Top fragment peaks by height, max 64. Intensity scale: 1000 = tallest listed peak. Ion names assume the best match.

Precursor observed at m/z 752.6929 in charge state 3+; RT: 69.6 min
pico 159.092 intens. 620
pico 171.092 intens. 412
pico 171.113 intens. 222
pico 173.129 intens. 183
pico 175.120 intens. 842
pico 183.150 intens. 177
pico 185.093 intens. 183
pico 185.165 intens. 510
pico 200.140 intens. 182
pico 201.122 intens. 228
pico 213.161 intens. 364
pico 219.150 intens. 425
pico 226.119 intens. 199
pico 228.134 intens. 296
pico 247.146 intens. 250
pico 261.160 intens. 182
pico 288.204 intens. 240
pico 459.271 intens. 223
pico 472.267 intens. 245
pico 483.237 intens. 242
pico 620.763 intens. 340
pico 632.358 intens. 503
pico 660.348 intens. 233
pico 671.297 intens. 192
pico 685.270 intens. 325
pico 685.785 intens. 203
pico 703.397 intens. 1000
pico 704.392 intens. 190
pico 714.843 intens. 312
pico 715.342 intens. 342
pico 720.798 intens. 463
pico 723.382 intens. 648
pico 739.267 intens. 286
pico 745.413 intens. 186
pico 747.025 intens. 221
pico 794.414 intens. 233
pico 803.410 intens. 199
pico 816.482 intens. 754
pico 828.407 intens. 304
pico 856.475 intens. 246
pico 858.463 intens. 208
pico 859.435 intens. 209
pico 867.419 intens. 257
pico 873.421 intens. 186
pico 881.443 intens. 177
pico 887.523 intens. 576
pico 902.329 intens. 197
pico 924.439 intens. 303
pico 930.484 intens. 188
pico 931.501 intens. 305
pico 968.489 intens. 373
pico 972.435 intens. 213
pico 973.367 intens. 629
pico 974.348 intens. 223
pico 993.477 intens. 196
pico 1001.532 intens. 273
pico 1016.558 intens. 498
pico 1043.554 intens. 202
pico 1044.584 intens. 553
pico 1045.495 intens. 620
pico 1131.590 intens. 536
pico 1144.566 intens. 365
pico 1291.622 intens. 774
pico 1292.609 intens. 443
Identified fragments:
y6 703.397
y1 175.120
y11 1291.622
y7 816.482
y8 887.523
y10 1131.590
y5 632.358
y9 1016.558
b13++ 720.798
y12++ isotope 715.342
b11++ 620.763
y12++ 714.843
b8 828.407
y16++ 924.439
y15++ 867.419
b9++ 483.237
y2 288.204
b2 171.113
parent-NH3+++ 747.025
Ranking:
* IGTHNGTFHC(+57.02)DEALAC(+57.02)ALLR	almost certain, 99%
Modified residues: carbamidomethylation on C10 and carbamidomethylation on C16
Formula: C95H150N30O30S2
Precursor error: -0.3 ppm
Backbone bonds with an ion: 13 of 19
Protein: MYG1 exonuclease (MYG1, Q9HB07)
Position in protein: 47-66
Observed mass: 2255.057 Da
Residues the ladder does not order: I1-G2, T3-H4, G6-F8, C16-L18

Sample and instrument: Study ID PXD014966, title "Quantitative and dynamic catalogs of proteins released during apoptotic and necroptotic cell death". Organism(s): Homo sapiens. enzyme=trypsin. Fragmented by HCD.